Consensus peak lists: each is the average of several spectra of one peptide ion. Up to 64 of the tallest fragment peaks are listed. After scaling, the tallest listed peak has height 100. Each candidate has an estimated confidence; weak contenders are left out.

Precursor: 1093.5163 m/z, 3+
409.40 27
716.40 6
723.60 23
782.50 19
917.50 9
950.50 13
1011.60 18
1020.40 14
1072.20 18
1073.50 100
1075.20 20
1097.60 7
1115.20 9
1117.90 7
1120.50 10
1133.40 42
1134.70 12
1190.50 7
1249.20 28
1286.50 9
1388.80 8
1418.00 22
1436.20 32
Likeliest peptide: DC[+57.0215]LDETSQAIFVNNLISM[+15.9949]SIDNPYISFR (probable)
Modifications: carbamidomethylation on C2 and oxidation on M18; Formula: C142H220N36O49S2; Intensity explained: 68%; Cleavages seen: 7 of 27; Protein match: Signal recognition particle subunit srp72 (srp72, O59787)
Assigned peaks:
409.40: y3
716.40: b6-H2O
723.60: y12(2+)
782.50: y6
917.50: b16(2+)
950.50: y16(2+)
1011.60: y8
1020.40: b9
1073.50: y18(2+)
1133.40: b10
1134.70: b20(2+)
1249.20: b22(2+)

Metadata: Species sampled: Schizosaccharomyces pombe. Fragmented by CID. Expect fragment mass errors of up to 0.5 m/z.